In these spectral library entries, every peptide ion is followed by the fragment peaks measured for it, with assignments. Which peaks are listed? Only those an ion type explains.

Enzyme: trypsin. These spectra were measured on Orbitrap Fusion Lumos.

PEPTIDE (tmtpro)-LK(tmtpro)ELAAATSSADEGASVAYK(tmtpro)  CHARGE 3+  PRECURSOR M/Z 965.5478
258.109 1 = int(EGA)
302.097 3 = int(DEG)
305.213 8 = tag ion
345.141 1 = int(EGAS)
373.137 3 = int(ADEG)
390.303 3 = a1
418.297 11 = b1
425.803 6 = b2++
451.319 56 = y1
490.324 22 = b3++
546.866 24 = b4++
582.385 38 = b5++
614.383 62 = y2
617.903 53 = b6++
653.422 57 = b7++
685.419 100 = y3
694.939 8 = b8-H2O++
703.946 44 = b8++
738.457 20 = b9-H2O++
747.460 13 = b9++
781.973 29 = b10-H2O++
784.488 27 = y4
790.976 14 = b10++
817.493 18 = b11-H2O++
826.494 10 = b11++
850.606 4 = b2
871.519 48 = y5
884.009 54 = b12++
942.558 12 = y6
948.530 31 = b13++
959.879 10 = precursor-NH3+++
977.041 33 = b14++
999.578 27 = y7
1012.558 20 = b15++
1047.069 19 = b16-H2O++
1056.073 13 = b16++
1092.729 10 = b4
1096.608 10 = b17-H2O++
1105.623 4 = b17++
1110.616 3 = y8-H2O
1128.617 14 = y8
1141.130 6 = b18++
1163.764 10 = b5
1225.648 2 = y9-H2O
1234.797 11 = b6
1239.183 3 = y19++
1243.649 15 = y9
1305.841 11 = b7
1314.676 7 = y10
1401.703 7 = y11
1406.889 5 = b8
1475.906 2 = b9-H2O
1488.763 6 = y12
1493.920 2 = b9
1562.948 2 = b10-H2O
1589.810 4 = y13
1642.807 2 = y14-H2O
1660.844 4 = y14
1731.879 3 = y15
Match probability: 99%

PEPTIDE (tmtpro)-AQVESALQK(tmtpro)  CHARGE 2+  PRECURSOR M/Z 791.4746
305.214 57 = tag ion
348.257 24 = a1
376.251 91 = b1
451.320 100 = y1
504.309 79 = b2
562.355 25 = y2-NH3
575.386 20 = a3
579.377 61 = y2
603.380 48 = b3
692.461 46 = y3
732.422 60 = b4
763.498 25 = y4
782.974 40 = precursor-NH3++
819.450 26 = b5
850.534 30 = y5
890.488 51 = b6
979.577 16 = y6
1003.577 35 = b7
1078.638 15 = y7
1079.641 17 = y7 isotope
1131.634 24 = b8
1189.656 15 = y8-NH3
Match probability: 99%